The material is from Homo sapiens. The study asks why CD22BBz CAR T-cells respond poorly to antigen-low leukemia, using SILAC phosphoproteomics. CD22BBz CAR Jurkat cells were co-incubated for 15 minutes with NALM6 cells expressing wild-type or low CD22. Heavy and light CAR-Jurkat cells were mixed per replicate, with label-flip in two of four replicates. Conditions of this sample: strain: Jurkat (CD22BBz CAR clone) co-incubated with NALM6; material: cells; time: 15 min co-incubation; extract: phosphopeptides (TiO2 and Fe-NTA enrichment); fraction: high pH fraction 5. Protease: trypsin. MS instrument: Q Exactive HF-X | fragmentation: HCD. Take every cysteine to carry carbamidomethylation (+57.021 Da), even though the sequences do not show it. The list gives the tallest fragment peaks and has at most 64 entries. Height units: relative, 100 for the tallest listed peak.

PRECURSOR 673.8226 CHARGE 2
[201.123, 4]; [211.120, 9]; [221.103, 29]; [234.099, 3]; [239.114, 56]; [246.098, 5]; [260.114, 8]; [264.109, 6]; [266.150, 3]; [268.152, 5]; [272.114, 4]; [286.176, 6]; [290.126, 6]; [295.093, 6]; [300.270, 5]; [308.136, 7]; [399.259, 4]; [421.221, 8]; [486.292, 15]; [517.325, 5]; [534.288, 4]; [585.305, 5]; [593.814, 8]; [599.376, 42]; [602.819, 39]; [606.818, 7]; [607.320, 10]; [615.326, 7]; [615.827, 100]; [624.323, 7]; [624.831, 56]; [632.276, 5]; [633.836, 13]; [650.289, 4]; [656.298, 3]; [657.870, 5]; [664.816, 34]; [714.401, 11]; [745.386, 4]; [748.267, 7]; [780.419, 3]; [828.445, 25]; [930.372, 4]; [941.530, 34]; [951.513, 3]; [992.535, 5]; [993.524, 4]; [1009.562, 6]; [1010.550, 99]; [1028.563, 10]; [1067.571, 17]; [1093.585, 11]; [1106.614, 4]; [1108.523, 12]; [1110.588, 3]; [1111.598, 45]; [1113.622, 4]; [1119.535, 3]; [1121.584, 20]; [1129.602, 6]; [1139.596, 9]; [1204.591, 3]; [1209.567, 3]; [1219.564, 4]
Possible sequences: unknown